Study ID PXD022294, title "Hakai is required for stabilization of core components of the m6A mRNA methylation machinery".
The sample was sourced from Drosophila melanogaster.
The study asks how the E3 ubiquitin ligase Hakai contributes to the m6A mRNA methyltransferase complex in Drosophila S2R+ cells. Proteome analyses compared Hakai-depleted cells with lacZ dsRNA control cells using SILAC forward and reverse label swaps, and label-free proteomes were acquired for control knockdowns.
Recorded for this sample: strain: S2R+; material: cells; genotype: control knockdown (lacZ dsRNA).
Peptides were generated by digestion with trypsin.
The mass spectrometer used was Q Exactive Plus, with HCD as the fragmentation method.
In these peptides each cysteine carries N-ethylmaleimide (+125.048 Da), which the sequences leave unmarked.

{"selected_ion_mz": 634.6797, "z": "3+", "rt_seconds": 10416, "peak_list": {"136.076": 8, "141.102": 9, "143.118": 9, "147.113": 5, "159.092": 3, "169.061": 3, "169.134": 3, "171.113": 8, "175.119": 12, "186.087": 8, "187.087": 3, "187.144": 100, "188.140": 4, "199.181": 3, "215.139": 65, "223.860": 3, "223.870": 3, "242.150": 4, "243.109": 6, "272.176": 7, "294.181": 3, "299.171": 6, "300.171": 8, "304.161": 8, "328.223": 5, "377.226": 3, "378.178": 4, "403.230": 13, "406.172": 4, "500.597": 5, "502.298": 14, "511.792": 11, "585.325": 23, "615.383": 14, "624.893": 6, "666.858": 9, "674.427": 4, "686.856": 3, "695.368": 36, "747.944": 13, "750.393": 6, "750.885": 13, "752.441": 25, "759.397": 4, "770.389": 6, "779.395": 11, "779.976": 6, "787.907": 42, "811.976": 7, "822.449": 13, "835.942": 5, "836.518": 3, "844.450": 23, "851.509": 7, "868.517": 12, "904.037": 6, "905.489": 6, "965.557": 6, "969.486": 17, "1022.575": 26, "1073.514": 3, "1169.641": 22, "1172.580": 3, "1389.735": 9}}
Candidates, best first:
#1 TLIGQGYFGNVHLVVER (0.99)
Elemental formula: C87H136N24O24
Calculated monoisotopic mass: 1901.0159 Da
Matched intensity: 75%
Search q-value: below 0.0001
Taxon: Drosophila melanogaster
Residues whose order the peaks leave open: T1-L2
What each peak is: 136.076 is immonium Y, 143.118 is int IG-28, 171.113 is int IG, 175.119 is y1, 186.087 is int GQ, 187.144 is a2, 215.139 is b2, 243.109 is int GQG, 299.171 is int IGQ, 304.161 is y2, 328.223 is b3, 403.230 is y3, 406.172 is int GQGY, 502.298 is y4, 511.792 is y9(2+), 585.325 is y10(2+), 615.383 is y5, 666.858 is y11(2+), 686.856 is y12-17(2+), 695.368 is y12(2+), 750.885 is y13-17(2+), 752.441 is y6, 759.397 is y13(2+), 779.395 is y14-17(2+), 787.907 is y14(2+), 835.942 is y15-17(2+), 844.450 is y15(2+), 851.509 is y7, 965.557 is y8, 1022.575 is y9, 1169.641 is y10, 1389.735 is y12